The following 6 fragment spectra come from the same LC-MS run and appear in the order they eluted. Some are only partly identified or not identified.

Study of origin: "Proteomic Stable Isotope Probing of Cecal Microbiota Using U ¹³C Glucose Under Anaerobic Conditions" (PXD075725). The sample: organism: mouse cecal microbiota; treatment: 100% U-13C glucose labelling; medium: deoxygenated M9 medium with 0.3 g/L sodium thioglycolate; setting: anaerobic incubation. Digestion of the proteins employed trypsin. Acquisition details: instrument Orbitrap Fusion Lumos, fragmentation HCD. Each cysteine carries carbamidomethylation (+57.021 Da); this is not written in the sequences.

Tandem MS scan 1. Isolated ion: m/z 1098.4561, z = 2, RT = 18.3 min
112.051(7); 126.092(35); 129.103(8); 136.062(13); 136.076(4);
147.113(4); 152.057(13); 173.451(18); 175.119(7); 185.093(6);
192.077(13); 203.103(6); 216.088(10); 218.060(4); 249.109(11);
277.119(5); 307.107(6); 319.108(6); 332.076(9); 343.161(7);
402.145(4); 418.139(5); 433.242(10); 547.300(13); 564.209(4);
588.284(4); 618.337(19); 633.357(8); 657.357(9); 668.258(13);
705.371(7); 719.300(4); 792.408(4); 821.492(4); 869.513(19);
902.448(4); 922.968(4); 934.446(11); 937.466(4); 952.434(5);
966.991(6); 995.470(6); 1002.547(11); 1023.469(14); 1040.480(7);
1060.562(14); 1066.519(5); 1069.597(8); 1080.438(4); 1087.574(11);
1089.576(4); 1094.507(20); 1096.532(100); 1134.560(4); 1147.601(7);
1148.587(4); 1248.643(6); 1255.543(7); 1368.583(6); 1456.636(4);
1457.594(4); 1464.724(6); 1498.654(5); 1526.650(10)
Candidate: RFSGVASSCAACNSACGTTTE as its M+2 isotope (99%)
Fragment assignments: 1094.507 (b11), 618.337 (b6), 1023.469 (b10), 547.300 (b5), 668.258 (y6), 249.109 (y2), 1526.650 (b15), 705.371 (b7), 1368.583 (b13), 319.108 (internal SCA), 995.470 (a10), 1498.654 (a15), 952.434 (b9), 1066.519 (a11), 719.300 (b14-18(2+)), 792.408 (b8)

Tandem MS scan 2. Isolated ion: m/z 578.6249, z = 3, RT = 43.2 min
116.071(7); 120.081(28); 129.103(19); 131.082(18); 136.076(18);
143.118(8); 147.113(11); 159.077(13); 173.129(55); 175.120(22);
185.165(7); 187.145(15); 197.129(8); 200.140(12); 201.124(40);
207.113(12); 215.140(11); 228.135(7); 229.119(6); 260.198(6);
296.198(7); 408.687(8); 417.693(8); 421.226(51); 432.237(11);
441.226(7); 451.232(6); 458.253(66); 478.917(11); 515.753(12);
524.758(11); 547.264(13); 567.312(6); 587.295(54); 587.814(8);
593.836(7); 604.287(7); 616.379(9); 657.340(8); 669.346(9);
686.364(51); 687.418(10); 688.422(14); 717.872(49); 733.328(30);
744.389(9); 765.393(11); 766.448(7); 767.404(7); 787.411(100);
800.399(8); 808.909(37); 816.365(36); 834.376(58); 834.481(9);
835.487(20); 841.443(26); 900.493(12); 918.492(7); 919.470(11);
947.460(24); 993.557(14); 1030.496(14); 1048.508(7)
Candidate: RFQN(deam)GETITVEPWR (99%)
Fragment assignments: 787.411 (y6), 458.253 (y3), 834.376 (b7), 173.129 (internal TV-28), 587.295 (y4), 686.364 (y5), 201.124 (internal TV), 816.365 (b7-18), 733.328 (b6), 120.081 (F immonium), 947.460 (b8), 175.120 (y1), 187.145 (internal TI-28), 1030.496 (b9-18), 547.264 (b4), 515.753 (b9-18(2+)), 900.493 (y7), 432.237 (b3), 524.758 (b9(2+)), 919.470 (a8), 215.140 (internal TI), 408.687 (b7-18(2+)), 197.129 (internal TI-18), 417.693 (b7(2+)), 604.287 (b5), 1048.508 (b9), 441.226 (y3-17), 229.119 (internal VE)

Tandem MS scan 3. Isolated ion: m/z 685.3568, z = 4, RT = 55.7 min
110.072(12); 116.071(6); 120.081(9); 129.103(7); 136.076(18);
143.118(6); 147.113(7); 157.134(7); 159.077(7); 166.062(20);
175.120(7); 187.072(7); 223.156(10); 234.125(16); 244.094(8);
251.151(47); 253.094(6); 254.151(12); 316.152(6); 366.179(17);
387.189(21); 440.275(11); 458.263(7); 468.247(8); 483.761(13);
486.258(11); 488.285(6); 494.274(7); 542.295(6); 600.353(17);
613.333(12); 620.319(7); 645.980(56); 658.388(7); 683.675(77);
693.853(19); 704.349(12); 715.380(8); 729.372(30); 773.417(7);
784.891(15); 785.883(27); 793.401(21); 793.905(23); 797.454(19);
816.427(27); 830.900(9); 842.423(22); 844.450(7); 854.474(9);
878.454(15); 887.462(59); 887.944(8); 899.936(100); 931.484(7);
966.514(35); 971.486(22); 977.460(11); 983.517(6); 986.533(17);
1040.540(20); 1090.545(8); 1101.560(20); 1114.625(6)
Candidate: not identified

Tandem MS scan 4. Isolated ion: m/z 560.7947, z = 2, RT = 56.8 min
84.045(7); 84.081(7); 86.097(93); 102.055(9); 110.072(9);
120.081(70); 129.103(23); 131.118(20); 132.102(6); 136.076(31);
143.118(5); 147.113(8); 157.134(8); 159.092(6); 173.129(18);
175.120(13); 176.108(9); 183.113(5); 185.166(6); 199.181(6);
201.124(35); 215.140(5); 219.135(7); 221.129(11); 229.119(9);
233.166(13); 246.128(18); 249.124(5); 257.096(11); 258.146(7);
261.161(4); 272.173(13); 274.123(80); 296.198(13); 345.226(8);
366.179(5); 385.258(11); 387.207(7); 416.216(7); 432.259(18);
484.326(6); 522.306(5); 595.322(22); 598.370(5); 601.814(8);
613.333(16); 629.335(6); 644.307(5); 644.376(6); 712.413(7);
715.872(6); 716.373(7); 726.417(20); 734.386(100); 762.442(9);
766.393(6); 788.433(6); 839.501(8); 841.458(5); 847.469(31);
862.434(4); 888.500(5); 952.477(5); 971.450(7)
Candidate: LCIPDRIFS (35%) or something else (65%)
Fragment assignments: 734.386 (y6), 86.097 (L/I immonium), 274.123 (b2), 120.081 (F immonium), 847.469 (y7), 246.128 (a2), 233.166 (internal IF-28), 716.373 (y6-18), 387.207 (b3), 522.306 (y4), 261.161 (internal IF)

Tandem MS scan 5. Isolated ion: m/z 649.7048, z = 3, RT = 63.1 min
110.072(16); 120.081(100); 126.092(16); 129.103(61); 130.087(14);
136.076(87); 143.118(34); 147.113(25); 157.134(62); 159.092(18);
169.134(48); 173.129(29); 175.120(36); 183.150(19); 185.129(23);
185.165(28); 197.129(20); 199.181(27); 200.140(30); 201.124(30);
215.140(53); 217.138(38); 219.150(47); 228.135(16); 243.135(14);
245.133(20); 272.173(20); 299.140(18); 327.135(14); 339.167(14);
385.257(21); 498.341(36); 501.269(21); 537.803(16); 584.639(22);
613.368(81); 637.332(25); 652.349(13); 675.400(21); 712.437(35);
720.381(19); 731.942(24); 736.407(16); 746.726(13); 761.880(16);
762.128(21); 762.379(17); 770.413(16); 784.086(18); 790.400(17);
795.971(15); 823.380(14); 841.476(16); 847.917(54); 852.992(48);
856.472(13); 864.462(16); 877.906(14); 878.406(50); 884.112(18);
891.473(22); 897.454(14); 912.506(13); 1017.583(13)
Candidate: unassigned

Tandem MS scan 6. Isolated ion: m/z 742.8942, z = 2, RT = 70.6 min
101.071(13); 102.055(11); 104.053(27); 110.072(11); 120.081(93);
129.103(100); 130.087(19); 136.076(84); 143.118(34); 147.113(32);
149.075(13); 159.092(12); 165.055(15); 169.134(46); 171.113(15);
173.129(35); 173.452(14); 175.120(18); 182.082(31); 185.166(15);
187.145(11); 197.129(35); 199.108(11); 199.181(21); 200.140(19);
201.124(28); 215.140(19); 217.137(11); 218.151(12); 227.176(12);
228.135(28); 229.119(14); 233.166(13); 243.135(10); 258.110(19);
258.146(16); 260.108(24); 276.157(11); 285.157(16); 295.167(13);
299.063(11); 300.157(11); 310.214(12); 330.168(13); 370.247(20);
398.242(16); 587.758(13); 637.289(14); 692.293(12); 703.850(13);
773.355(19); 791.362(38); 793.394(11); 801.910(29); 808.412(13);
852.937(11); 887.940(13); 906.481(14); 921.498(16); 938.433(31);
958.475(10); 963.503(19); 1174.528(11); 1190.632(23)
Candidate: MKQEYLLGIGGIY (85%) or something else (15%)
Fragment assignments: 136.076 (Y immonium), 182.082 (y1), 104.053 (M immonium), 1190.632 (b11), 963.503 (b8), 906.481 (b7), 295.167 (y2), 101.071 (Q immonium), 102.055 (E immonium), 793.394 (b6)